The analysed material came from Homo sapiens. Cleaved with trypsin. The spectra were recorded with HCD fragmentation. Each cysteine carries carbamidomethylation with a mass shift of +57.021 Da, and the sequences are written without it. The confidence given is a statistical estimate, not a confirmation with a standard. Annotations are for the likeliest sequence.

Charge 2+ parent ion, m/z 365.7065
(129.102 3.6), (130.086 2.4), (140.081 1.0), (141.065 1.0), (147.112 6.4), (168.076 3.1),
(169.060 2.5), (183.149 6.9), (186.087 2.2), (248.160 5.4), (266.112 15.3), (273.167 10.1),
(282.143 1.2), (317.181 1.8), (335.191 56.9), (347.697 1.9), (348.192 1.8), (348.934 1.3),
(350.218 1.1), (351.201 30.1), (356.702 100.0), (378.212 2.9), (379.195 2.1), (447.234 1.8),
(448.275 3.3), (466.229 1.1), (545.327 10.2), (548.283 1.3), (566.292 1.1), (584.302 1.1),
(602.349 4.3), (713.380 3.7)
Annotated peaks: 147.112 (y1), 248.160 (y2), 335.191 (y3), 448.275 (y4), 545.327 (y5), 273.167 (y5^2), 602.349 (y6), 186.087 (b2), 584.302 (b6), 129.102 (y1-H2O), 130.086 (y1-NH3), 317.181 (y3-H2O), 168.076 (b2-H2O), 169.060 (b2-NH3), 266.112 (b3-NH3), 378.212 (b4-H2O), 379.195 (b4-NH3), 466.229 (b5-NH3), 566.292 (b6-H2O), 356.702 (p-H2O^2)
Possible sequences: {"QGPISTK": 0.99}
Mods: none
Formula: C31H55N9O11
Calculated mass: 729.4021 Da
Explained intensity: 82%
Protein: F-BAR domain only protein 1 (FCHO1, O14526)
Location: 25-31